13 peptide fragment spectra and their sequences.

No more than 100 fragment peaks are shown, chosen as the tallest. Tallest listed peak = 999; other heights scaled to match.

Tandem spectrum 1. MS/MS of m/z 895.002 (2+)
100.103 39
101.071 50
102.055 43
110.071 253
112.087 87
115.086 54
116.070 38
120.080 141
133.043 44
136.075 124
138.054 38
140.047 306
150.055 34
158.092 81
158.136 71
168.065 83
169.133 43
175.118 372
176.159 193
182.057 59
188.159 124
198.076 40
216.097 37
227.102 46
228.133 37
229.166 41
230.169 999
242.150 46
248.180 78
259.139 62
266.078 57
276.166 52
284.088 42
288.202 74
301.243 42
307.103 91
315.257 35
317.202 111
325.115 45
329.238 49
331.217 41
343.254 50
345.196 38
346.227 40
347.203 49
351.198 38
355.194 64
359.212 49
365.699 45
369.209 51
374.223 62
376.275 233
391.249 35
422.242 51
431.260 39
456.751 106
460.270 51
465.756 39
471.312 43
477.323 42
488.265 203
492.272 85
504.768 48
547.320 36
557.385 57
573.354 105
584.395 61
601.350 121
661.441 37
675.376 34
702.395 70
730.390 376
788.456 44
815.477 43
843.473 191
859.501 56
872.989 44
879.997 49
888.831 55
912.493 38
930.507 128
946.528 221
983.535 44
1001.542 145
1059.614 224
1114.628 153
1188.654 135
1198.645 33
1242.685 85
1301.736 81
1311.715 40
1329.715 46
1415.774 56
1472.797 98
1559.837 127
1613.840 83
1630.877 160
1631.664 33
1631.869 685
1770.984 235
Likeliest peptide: (tmt)-SGNLEISALQSLATR
How sure: confident
Calculated monoisotopic mass: 1787.9944 Da
Bond coverage: 14 of 14
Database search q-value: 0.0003
Assigned peaks:
Q immonium 101.071
E immonium 102.055
R-NH3 immonium 112.087
y1-NH3 158.092
y1 175.118
whole tag 230.169
y2-NH3 259.139
y2 276.166
b1 317.202
a2 346.227
y3 347.203
b2 374.223
a3 460.270
b3 488.265
y5 547.320
a4 573.354
b4 601.350
y6 675.376
a5 702.395
b5 730.390
y7 788.456
a6 815.477
b6 843.473
y8 859.501
b7-H2O 912.493
b7 930.507
y9 946.528
b8-H2O 983.535
b8 1001.542
y10 1059.614
b9 1114.628
y11 1188.654
b10 1242.685
y12 1301.736
b11-H2O 1311.715
b11 1329.715
y13 1415.774
y14 1472.797

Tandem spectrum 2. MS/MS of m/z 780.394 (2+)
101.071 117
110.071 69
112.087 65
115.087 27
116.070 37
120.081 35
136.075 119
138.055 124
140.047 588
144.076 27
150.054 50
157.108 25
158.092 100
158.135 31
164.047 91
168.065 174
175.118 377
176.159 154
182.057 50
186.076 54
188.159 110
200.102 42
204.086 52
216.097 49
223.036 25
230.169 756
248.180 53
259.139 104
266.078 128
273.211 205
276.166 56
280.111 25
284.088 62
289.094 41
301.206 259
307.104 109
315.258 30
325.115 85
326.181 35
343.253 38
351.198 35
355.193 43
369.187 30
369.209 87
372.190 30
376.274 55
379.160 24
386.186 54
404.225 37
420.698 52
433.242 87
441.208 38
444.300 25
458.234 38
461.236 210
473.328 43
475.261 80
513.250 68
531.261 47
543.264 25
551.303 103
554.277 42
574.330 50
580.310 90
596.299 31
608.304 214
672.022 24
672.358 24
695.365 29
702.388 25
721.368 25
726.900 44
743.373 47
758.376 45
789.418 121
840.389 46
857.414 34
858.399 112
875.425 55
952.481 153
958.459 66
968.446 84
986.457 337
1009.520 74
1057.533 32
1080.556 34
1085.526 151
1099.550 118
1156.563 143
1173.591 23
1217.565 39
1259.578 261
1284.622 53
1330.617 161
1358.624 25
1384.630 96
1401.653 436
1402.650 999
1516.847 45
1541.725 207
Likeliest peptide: (tmt)-AC(cam)FYSQVAQTR
How sure: confident
Calculated monoisotopic mass: 1558.7765 Da
Bond coverage: 10 of 10
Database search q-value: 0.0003
Assigned peaks:
Q immonium 101.071
R-NH3 immonium 112.087
F immonium 120.081
Y immonium 136.075
y1-H2O 157.108
y1-NH3 158.092
y1 175.118
whole tag 230.169
y2-NH3 259.139
a1 273.211
y2 276.166
b1 301.206
internal-YSQ 379.160
y3 404.225
a2 433.242
y4-NH3 458.234
b2 461.236
y4 475.261
y5 574.330
a3 580.310
b3 608.304
y6 702.388
y7 789.418
b5-H2O 840.389
b5 858.399
y8 952.481
a6 958.459
b6-H2O 968.446
b6 986.457
a7 1057.533
b7 1085.526
y9 1099.550
b8 1156.563
y10 1259.578
b9 1284.622

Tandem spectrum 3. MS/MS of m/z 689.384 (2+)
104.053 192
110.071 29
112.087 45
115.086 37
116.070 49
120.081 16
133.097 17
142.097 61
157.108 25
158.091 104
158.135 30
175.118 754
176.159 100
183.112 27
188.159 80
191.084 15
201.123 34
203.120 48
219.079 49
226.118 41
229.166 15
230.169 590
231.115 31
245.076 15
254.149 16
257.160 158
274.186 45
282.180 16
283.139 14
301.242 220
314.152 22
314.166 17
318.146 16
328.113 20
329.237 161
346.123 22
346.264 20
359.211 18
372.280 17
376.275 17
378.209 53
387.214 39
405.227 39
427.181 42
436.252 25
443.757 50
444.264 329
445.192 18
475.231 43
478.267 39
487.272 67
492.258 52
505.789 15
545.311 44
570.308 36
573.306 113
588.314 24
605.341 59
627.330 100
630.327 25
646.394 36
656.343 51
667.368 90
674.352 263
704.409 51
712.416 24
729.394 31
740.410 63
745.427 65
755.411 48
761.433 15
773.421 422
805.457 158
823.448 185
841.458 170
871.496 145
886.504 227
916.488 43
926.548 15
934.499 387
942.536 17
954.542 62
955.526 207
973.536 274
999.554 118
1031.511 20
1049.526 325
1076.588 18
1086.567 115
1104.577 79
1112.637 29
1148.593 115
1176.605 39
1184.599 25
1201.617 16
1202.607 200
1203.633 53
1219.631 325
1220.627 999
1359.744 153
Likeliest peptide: (tmt)-VDETVLSMVR
How sure: confident
Calculated monoisotopic mass: 1376.7536 Da
Bond coverage: 9 of 9
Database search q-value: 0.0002
Assigned peaks:
M immonium 104.053
R-NH3 immonium 112.087
y1-H2O 157.108
y1-NH3 158.091
y1 175.118
internal-TV-H2O 183.112
internal-SM-CO 191.084
internal-TV 201.123
internal-MV-CO 203.120
internal-SM 219.079
whole tag 230.169
internal-MV 231.115
internal-DE 245.076
y2-NH3 257.160
y2 274.186
a1 301.242
internal-SMV 318.146
internal-DET-H2O 328.113
b1 329.237
internal-DET 346.123
y3-H2O 387.214
y3 405.227
b2 444.264
internal-DETV 445.192
y4-NH3 475.231
y4 492.258
a3 545.311
b3 573.306
y5-NH3 588.314
y5 605.341
b4-H2O 656.343
b4 674.352
y6 704.409
a5 745.427
b5-H2O 755.411
b5 773.421
y7 805.457
b6 886.504
y8-H2O 916.488
y8 934.499
b7-H2O 955.526
b7 973.536
y9-H2O 1031.511
y9 1049.526
a8 1076.588
b8-H2O 1086.567
b8 1104.577

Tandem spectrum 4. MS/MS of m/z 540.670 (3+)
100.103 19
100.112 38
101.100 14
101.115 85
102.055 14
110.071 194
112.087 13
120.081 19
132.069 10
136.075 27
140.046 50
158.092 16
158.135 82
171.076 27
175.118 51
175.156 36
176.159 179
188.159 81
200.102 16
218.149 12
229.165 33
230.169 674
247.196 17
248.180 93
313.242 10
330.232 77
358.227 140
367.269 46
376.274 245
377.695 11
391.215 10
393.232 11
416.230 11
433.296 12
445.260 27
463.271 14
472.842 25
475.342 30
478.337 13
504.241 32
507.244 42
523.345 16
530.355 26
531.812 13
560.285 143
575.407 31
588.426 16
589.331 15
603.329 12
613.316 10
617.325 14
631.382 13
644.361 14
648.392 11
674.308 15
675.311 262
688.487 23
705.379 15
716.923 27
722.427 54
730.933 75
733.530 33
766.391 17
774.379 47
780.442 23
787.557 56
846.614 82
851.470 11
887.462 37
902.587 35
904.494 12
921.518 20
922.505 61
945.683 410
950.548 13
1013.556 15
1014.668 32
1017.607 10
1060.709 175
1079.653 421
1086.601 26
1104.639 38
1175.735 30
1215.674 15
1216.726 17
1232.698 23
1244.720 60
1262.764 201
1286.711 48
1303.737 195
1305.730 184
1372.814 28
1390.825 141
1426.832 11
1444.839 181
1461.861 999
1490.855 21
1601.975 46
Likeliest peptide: (tmt)-QSDDVLK(tmt)K(tmt)
How sure: confident
Calculated monoisotopic mass: 1618.9863 Da
Bond coverage: 7 of 7
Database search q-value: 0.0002
Assigned peaks:
whole tag 230.169
a1 330.232
b1 358.227
y2^2+ 367.269
y1 376.274
b2 445.260
b3 560.285
b4 675.311
y2 733.530
b5 774.379
y3 846.614
b6 887.462
y4 945.683
y5 1060.709
y6 1175.735
a7 1216.726
b7 1244.720
y7 1262.764

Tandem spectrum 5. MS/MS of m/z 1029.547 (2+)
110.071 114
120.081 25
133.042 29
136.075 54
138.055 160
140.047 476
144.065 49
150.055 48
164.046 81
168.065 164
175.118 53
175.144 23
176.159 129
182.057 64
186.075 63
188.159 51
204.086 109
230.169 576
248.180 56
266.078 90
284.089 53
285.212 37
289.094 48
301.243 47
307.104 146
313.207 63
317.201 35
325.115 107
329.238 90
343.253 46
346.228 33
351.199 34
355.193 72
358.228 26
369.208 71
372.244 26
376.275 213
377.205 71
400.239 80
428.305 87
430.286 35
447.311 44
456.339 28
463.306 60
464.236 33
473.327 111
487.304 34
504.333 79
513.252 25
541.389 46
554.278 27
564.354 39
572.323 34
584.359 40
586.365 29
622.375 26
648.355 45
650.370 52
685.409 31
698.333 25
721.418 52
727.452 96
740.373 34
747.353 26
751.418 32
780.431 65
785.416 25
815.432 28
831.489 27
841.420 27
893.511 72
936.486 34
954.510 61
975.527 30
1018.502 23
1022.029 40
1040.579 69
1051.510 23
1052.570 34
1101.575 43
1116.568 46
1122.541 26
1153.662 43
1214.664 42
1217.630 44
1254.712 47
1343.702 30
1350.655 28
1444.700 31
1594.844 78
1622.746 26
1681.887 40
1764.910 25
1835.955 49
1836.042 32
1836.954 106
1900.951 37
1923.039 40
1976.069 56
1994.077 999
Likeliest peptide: (tmt)-M(ox)SPNETLFLESTSK(tmt)
How sure: fairly confident
Calculated monoisotopic mass: 2057.0757 Da
Bond coverage: 10 of 13
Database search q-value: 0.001
Assigned peaks:
F immonium 120.081
whole tag 230.169
y1 376.275
b1 377.205
b2-CH4SO 400.239
y2 463.306
b2 464.236
y3 564.354
b5-CH4SO 740.373
y5 780.431
b6-CH4SO 841.420
y6 893.511
b7-CH4SO 954.510
b7 1018.502
y7 1040.579
b8-CH4SO 1101.575
y8 1153.662
b9-CH4SO 1214.664
y9 1254.712
b10-CH4SO 1343.702
y12 1594.844
y13 1681.887

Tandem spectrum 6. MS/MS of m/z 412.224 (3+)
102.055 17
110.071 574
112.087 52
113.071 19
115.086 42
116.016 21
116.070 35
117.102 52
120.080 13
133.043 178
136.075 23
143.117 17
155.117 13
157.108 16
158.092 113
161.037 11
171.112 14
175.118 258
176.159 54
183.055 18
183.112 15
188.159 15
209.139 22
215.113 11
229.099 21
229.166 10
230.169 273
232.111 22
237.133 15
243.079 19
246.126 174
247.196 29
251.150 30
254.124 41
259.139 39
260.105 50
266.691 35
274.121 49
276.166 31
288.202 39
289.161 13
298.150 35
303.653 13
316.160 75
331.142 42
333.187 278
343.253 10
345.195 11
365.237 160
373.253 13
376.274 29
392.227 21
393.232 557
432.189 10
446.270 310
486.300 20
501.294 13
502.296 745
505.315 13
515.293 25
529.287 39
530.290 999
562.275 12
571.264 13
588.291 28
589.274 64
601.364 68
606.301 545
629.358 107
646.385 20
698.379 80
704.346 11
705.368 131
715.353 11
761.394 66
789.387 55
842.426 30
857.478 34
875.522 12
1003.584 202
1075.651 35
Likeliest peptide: (tmt)-YHVC(cam)LGTR
How sure: confident
Calculated monoisotopic mass: 1233.6491 Da
Bond coverage: 7 of 7
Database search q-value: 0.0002
Assigned peaks:
H immonium 110.071
R-NH3 immonium 112.087
C(cam) immonium 133.043
Y immonium 136.075
internal-LG-CO 143.117
y1-H2O 157.108
y1-NH3 158.092
internal-LG 171.112
y1 175.118
internal-HV-CO 209.139
whole tag 230.169
internal-VC(cam)-CO 232.111
internal-HV 237.133
internal-C(cam)L-CO 246.126
y2-NH3 259.139
internal-VC(cam) 260.105
internal-C(cam)L 274.121
y2 276.166
y5^2+ 303.653
y3-NH3 316.160
internal-C(cam)LG 331.142
y3 333.187
a1 365.237
b1 393.232
internal-C(cam)LGT 432.189
y4 446.270
a2 502.296
b2 530.290
y5-H2O 588.291
y5-NH3 589.274
a3 601.364
y5 606.301
b3 629.358
y6 705.368
a4 761.394
b4 789.387
y7 842.426

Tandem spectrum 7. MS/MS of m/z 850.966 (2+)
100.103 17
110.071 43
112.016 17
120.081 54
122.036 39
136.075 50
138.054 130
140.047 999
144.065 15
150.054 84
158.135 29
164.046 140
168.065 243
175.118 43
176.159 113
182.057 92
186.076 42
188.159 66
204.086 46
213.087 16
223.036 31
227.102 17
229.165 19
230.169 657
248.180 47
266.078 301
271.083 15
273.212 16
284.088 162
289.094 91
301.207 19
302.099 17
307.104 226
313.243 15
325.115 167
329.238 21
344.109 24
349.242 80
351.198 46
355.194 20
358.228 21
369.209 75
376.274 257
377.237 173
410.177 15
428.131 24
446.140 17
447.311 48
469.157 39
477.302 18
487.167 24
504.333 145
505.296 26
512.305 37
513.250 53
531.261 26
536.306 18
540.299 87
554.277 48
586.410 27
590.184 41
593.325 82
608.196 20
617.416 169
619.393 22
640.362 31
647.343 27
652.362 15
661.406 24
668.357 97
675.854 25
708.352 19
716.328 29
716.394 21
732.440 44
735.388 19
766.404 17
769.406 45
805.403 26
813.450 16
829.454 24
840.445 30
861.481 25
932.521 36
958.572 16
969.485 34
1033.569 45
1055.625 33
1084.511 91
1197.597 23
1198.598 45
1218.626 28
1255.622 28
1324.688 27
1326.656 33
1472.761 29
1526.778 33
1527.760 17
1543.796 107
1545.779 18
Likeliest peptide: (tmt)-FYQTAEDIGAK(tmt)
How sure: confident
Calculated monoisotopic mass: 1699.9187 Da
Bond coverage: 10 of 10
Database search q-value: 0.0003
Assigned peaks:
F immonium 120.081
Y immonium 136.075
whole tag 230.169
a1 349.242
y1 376.274
b1 377.237
y2 447.311
y3 504.333
a2 512.305
b2 540.299
y4 617.416
a3 640.362
b3 668.357
y5 732.440
b4 769.406
b5 840.445
y6 861.481
y7 932.521
b6 969.485
y8 1033.569
b7 1084.511
b8 1197.597
y10 1324.688

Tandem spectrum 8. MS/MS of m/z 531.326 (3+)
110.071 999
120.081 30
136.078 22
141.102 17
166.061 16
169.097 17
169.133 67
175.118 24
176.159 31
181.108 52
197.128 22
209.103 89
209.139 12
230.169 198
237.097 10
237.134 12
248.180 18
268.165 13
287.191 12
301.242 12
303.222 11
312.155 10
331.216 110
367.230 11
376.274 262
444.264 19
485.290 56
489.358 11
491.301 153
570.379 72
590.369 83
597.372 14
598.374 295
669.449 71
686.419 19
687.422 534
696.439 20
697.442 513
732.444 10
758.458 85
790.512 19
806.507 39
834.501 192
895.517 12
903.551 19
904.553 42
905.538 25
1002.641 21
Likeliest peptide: (tmt)-TPGLVHAPVDK(tmt)
How sure: confident
Calculated monoisotopic mass: 1590.9499 Da
Bond coverage: 9 of 10
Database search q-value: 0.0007
Assigned peaks:
H immonium 110.071
internal-AP-CO 141.102
internal-AP 169.097
internal-PV-CO 169.133
internal-HA-CO 181.108
internal-PV 197.128
internal-HA 209.103
internal-VH-CO 209.139
whole tag 230.169
internal-VH 237.134
internal-PGL 268.165
a1 303.222
internal-PVD 312.155
b1 331.216
internal-PGLV 367.230
y1 376.274
b7-H2O^2+ 444.264
b3 485.290
y2 491.301
a4 570.379
y3 590.369
b4 598.374
a5 669.449
y4 687.422
b5 697.442
y5 758.458
a6 806.507
b6 834.501
y6 895.517
b7 905.538

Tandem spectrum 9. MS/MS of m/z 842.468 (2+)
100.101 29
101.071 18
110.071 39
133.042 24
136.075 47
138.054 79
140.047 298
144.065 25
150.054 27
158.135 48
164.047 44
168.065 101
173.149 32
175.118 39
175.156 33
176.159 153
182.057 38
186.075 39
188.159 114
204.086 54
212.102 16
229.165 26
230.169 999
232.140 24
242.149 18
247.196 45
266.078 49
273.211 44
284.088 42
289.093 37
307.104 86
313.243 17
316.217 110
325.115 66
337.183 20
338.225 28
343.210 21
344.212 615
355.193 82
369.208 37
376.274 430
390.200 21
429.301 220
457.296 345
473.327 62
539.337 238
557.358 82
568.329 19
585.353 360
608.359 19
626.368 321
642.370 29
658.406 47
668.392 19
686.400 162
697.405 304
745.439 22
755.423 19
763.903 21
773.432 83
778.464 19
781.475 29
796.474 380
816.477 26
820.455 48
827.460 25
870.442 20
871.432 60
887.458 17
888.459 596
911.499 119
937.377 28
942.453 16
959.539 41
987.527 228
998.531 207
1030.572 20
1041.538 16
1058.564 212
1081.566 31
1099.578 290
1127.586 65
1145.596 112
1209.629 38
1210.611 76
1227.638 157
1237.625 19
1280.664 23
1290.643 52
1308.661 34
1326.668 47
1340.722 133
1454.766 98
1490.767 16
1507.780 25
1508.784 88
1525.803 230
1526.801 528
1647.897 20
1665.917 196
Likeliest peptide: (tmt)-NLQTSDVASYK(tmt)
How sure: confident
Calculated monoisotopic mass: 1682.9245 Da
Bond coverage: 10 of 10
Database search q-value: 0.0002
Assigned peaks:
Q immonium 101.071
Y immonium 136.075
whole tag 230.169
internal-LQ 242.149
a1 316.217
b1 344.212
y1 376.274
a2 429.301
b2 457.296
y2 539.337
a3 557.358
b3-NH3 568.329
b3 585.353
y3-H2O 608.359
y3 626.368
a4 658.406
b4-H2O 668.392
b4 686.400
y4 697.405
a5 745.439
b5-H2O 755.423
b5 773.432
y5-H2O 778.464
y5 796.474
b6-H2O 870.442
b6-NH3 871.432
b6 888.459
y6 911.499
a7 959.539
b7 987.527
y7 998.531
a8 1030.572
b8-NH3 1041.538
b8 1058.564
y8-H2O 1081.566
y8 1099.578
b9-H2O 1127.586
b9 1145.596
y9-H2O 1209.629
y9-NH3 1210.611
y9 1227.638
a10 1280.664
b10-H2O 1290.643
b10 1308.661
y10 1340.722

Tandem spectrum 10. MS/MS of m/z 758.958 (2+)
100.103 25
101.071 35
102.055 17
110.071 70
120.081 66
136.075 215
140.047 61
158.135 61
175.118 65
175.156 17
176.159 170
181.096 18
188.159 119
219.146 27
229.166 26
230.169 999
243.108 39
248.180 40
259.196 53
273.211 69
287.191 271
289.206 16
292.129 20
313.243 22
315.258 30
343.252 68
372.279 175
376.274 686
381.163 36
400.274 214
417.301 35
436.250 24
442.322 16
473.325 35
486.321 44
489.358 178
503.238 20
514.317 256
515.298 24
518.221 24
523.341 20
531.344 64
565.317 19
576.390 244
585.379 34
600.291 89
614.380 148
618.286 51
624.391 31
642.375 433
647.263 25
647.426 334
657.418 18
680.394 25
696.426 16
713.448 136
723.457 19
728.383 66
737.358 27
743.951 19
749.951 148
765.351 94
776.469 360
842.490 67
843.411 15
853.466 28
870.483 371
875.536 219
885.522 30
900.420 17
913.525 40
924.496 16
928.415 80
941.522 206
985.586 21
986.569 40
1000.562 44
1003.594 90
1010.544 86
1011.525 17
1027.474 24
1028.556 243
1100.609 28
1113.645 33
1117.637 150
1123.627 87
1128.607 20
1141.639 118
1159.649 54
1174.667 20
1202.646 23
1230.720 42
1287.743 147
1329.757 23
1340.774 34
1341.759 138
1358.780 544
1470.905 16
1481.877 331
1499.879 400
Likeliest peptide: (tmt)-GLNQVEASIK(tmt)
How sure: confident
Calculated monoisotopic mass: 1515.9026 Da
Bond coverage: 9 of 9
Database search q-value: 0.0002
Assigned peaks:
Q immonium 101.071
E immonium 102.055
whole tag 230.169
internal-NQ 243.108
a1 259.196
b1 287.191
a2 372.279
y1 376.274
b2 400.274
a3 486.321
y2 489.358
b3 514.317
y3 576.390
a4 614.380
b4 642.375
y4 647.426
precursor-H2O^2+ 749.951
y5 776.469
a6 842.490
b6-NH3 853.466
b6 870.483
y6 875.536
a7 913.525
b7-NH3 924.496
b7 941.522
y7-H2O 985.586
y7-NH3 986.569
a8 1000.562
y7 1003.594
b8-H2O 1010.544
b8-NH3 1011.525
b8 1028.556
y8-NH3 1100.609
a9 1113.645
y8 1117.637
b9-H2O 1123.627
b9 1141.639
y9 1230.720

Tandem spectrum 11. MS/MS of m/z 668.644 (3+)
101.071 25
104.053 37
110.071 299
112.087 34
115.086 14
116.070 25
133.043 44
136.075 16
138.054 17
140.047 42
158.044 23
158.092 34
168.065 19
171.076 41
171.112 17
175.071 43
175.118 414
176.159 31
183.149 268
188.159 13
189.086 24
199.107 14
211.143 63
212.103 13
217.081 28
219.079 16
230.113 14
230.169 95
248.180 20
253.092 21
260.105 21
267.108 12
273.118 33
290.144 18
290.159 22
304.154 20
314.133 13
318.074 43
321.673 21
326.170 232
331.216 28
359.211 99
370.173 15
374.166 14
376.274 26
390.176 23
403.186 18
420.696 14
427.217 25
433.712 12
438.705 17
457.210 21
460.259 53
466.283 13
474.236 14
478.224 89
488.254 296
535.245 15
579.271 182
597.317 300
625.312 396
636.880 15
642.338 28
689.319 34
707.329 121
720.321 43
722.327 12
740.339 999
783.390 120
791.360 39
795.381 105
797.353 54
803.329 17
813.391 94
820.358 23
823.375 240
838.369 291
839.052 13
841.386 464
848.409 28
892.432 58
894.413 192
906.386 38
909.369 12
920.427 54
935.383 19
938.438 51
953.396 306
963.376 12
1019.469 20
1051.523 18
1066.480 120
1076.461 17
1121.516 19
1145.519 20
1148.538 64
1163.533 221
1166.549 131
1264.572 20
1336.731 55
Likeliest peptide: (tmt)-EEHDTPLDMQTSTDR
How sure: confident
Calculated monoisotopic mass: 2002.9105 Da
Bond coverage: 13 of 14
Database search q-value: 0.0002
Assigned peaks:
Q immonium 101.071
M immonium 104.053
H immonium 110.071
R-NH3 immonium 112.087
y1-NH3 158.092
internal-TS-H2O 171.076
internal-TP-CO 171.112
y1 175.118
internal-PL-CO 183.149
internal-TS 189.086
internal-TP 199.107
internal-PL 211.143
internal-QT-H2O 212.103
internal-DT 217.081
internal-QT 230.113
whole tag 230.169
internal-HD 253.092
internal-MQ 260.105
internal-EH 267.108
y2-NH3 273.118
y2 290.144
b3-H2O^2+ 304.154
internal-DTP 314.133
internal-PLD 326.170
a1 331.216
b1 359.211
y3-NH3 374.166
internal-DTPL 427.217
internal-PLDM 457.210
a2 460.259
y4 478.224
b2 488.254
y5 579.271
a3 597.317
b3 625.312
y6-H2O 689.319
y6 707.329
b4-H2O 722.327
b4 740.339
a5 813.391
y7-H2O 820.358
y7 838.369
b5 841.386
b6-H2O 920.427
y8-H2O 935.383
b6 938.438
y8 953.396
b7 1051.523
y9 1066.480
y10-H2O 1145.519
b8-H2O 1148.538
y10 1163.533
b8 1166.549
y11 1264.572

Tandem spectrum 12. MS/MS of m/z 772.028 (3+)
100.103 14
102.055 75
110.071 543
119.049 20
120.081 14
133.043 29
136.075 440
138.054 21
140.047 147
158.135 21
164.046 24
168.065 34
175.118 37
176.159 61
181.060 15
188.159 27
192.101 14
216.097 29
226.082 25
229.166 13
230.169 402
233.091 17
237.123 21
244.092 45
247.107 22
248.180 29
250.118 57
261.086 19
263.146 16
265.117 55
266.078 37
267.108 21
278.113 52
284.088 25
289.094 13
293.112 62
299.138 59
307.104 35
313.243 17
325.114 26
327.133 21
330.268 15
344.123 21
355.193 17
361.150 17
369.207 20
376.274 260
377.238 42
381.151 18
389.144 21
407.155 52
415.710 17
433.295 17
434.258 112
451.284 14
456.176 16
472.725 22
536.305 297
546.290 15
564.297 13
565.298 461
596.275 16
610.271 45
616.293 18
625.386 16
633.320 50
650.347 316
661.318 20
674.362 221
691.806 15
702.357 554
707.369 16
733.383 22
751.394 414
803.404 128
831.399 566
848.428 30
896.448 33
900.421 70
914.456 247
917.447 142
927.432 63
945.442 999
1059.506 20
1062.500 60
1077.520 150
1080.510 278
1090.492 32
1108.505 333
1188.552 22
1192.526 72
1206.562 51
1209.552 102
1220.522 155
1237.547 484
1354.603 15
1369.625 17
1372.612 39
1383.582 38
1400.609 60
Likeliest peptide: (tmt)-FGMHENYEYYTNC(cam)K(tmt)
How sure: confident
Calculated monoisotopic mass: 2313.0600 Da
Bond coverage: 13 of 13
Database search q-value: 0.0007
Assigned peaks:
E immonium 102.055
H immonium 110.071
F immonium 120.081
C(cam) immonium 133.043
Y immonium 136.075
internal-TN 216.097
internal-EN-H2O 226.082
whole tag 230.169
internal-YT-CO 237.123
internal-EN 244.092
internal-YT-H2O 247.107
internal-NY-CO 250.118
internal-YT 265.117
internal-HE 267.108
internal-NY 278.113
internal-YE 293.112
internal-YY-CO 299.138
internal-YY 327.133
y1 376.274
b1 377.238
internal-HEN 381.151
internal-ENY-H2O 389.144
internal-ENY 407.155
b2 434.258
internal-YEY 456.176
y2 536.305
b3 565.298
b8-H2O^2+ 610.271
y3-NH3 633.320
y3 650.347
a4 674.362
b9-H2O^2+ 691.806
b4 702.357
y4-H2O 733.383
y4 751.394
a5 803.404
b5 831.399
y5-H2O 896.448
y5 914.456
a6 917.447
b6-H2O 927.432
b6 945.442
y6-H2O 1059.506
y6 1077.520
a7 1080.510
b7-H2O 1090.492
b7 1108.505
y7-H2O 1188.552
y7 1206.562
a8 1209.552
b8-NH3 1220.522
b8 1237.547
y8 1369.625
a9 1372.612
b9-NH3 1383.582
b9 1400.609

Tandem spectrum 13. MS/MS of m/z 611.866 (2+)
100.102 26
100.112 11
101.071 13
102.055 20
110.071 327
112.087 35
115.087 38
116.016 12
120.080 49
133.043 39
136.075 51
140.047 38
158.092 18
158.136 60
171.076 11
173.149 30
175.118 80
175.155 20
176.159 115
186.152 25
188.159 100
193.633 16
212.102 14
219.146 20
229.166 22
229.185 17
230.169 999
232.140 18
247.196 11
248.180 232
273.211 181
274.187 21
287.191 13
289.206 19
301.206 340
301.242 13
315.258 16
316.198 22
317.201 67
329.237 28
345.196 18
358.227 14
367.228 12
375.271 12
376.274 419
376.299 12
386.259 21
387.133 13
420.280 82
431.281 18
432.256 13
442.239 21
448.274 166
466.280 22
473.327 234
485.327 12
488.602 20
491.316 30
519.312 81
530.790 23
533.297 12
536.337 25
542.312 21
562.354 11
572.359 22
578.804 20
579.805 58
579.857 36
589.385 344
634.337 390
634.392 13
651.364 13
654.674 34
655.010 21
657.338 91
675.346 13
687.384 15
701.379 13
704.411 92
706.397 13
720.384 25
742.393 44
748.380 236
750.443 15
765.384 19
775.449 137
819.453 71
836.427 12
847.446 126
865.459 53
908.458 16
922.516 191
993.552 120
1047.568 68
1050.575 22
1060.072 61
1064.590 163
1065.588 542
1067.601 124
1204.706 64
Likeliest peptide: (tmt)-AFADNVK(tmt)
How sure: confident
Calculated monoisotopic mass: 1221.7123 Da
Bond coverage: 6 of 6
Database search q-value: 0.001
Assigned peaks:
F immonium 120.080
whole tag 230.169
a1 273.211
b1 301.206
y1 376.274
a2 420.280
b2 448.274
a3 491.316
b3 519.312
y3-NH3 572.359
y3 589.385
b4 634.337
y4-NH3 687.384
y4 704.411
a5 720.384
b5 748.380
y5 775.449
a6 819.453
b6 847.446
y6 922.516

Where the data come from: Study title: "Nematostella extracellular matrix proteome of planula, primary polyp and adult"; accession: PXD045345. The biological material was derived from Nematostella vectensis. The study defines the extracellular matrix proteome (matrisome) of the sea anemone Nematostella vectensis and how it changes across life stages. Decellularized mesoglea from planula larvae (3 dpf), primary polyps (10 dpf) and adults was analysed in biological triplicates by TMT9plex quantitative proteomics with high pH fractionation. The proteins had been digested by trypsin. Acquired on Q Exactive.